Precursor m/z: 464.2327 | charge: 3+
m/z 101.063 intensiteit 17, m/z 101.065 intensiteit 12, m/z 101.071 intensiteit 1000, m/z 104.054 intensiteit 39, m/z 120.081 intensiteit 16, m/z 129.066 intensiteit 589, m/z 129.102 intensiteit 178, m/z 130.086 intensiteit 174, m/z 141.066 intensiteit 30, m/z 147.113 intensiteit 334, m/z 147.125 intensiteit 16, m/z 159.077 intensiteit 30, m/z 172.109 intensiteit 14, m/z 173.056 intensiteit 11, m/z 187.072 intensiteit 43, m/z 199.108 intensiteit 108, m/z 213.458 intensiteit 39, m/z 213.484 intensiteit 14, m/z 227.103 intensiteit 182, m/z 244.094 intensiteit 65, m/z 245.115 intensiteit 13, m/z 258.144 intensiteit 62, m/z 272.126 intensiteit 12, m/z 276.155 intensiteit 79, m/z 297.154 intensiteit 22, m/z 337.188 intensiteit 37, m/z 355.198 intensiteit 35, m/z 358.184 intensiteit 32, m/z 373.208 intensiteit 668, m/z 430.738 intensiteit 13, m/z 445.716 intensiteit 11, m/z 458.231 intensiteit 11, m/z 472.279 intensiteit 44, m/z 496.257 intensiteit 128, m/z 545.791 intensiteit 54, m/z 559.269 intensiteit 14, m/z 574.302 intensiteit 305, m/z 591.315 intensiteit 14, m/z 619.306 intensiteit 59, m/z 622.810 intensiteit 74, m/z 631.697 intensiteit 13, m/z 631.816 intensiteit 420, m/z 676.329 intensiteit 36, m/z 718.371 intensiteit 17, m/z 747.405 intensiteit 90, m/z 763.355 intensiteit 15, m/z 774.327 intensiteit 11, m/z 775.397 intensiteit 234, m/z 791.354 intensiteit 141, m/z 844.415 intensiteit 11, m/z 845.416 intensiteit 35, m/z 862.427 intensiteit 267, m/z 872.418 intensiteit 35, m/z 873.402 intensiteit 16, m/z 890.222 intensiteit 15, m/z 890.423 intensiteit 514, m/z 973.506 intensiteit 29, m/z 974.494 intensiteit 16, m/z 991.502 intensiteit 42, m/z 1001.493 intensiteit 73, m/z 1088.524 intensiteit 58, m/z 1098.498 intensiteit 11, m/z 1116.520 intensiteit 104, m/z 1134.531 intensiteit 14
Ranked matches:
1) GADGVMRTMVPEK (very high)
Precursor error: +1.3 ppm | Share of listed intensity explained: 69% | Backbone bonds with an ion: 9 of 12 | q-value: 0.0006 | Order taken from the database: G1-A2, R7-M9
Fragment annotation: a(2) 101.071, immonium M 104.054, b(2) 129.066, y(1)-H2O 129.102, y(1)-NH3 130.086, y(1) 147.113, int. AD-CO 159.077, int. DG 173.056, int. AD 187.072, int. PE-CO 199.108, int. PE 227.103, b(3) 244.094, y(2)-H2O 258.144, int. DGV 272.126, y(2) 276.155, y(3)-H2O 355.198, y(3) 373.208, y(7) 2+ 430.738, precursor-H2O 3+ 458.231, y(4) 472.279, y(8) 2+ 496.257, y(9) 2+ 545.791, y(10) 2+ 574.302, y(11)-H2O 2+ 622.810, y(11) 2+ 631.816, y(8) 991.502, b(11)-NH3 1098.498

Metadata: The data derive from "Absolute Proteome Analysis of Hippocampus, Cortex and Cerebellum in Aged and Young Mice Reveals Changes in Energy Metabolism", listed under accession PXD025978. This sample is of Mus musculus origin. Label-free total protein approach proteomics comparing young (1 month) and aged (22 month) mouse brains. Hippocampus, frontal cortex and cerebellum from five animals per age group were analysed to assess age-related changes in energy metabolism and neurotransmission proteins. Proteolysis: trypsin. Measured on Q Exactive HF (HCD).